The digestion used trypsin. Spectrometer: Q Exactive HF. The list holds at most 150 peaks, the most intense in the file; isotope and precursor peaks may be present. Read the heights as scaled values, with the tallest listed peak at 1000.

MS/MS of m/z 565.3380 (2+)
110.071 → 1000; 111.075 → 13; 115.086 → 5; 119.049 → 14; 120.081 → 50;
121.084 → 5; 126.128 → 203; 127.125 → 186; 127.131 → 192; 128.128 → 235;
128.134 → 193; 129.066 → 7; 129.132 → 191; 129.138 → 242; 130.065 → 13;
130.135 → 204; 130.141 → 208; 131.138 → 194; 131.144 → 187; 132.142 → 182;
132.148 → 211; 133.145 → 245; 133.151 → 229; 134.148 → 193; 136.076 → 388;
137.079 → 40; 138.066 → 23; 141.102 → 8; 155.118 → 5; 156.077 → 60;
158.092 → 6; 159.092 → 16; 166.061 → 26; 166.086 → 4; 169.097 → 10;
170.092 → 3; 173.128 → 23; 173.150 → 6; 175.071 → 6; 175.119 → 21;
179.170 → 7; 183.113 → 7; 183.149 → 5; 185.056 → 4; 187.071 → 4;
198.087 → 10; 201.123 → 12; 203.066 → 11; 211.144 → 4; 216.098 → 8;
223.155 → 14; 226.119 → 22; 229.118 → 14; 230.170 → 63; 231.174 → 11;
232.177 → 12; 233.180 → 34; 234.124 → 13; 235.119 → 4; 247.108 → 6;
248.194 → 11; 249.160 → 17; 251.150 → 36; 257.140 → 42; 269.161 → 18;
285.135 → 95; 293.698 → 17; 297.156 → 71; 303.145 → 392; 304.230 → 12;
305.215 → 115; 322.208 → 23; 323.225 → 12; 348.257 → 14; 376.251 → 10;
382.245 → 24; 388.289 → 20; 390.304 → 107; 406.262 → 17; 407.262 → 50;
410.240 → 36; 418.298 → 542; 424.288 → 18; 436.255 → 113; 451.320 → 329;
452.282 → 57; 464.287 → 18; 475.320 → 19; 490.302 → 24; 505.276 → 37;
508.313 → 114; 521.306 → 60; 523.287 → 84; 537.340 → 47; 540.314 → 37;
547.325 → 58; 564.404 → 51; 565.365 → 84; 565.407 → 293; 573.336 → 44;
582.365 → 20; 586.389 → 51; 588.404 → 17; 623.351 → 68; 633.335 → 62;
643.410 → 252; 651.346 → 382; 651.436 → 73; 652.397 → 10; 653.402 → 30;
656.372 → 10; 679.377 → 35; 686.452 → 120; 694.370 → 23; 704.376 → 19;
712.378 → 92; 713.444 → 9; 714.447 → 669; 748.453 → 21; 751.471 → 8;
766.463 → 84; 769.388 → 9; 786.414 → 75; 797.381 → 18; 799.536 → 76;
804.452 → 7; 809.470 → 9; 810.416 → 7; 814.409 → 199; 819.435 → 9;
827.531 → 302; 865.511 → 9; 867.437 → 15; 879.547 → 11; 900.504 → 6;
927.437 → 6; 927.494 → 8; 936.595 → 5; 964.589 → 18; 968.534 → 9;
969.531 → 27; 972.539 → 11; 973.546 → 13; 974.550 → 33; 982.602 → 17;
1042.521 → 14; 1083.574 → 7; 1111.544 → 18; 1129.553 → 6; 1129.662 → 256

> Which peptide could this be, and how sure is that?
  [TMTpro]-LPAGAIHF: 98%

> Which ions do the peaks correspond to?
166.09 y1, 303.15 y2, 712.38 y7, 418.30 b1, 586.39 b3, 643.41 b4, 714.45 b5, 827.53 b6, 964.59 b7, 285.14 y2-H2O, 390.30 a1, 686.45 a5, 799.54 a6, 936.60 a7, 1129.66 precursor, 129.07 int. AG, 141.10 int. PA-CO, 169.10 int. PA, 223.16 int. IH-CO, 226.12 int. PAG, 251.15 int. IH, 297.16 int. PAGA, 410.24 int. PAGAI, 110.07 Imm-H, 120.08 Imm-F, 305.22 whole tag, 126.13 reporter, 127.13 reporter, 127.13 reporter, 128.13 reporter, 128.13 reporter, 129.13 reporter, 129.14 reporter, 130.14 reporter, 130.14 reporter, 131.14 reporter, 131.14 reporter, 132.14 reporter, 132.15 reporter, 133.15 reporter, 133.15 reporter, 134.15 reporter, 111.08 Imm-H iso1, 121.08 Imm-F iso1

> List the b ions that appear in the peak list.
b1, b3, b4, b5, b6 and b7.

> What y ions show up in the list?
y1, y2 and y7.

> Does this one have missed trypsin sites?
It has none.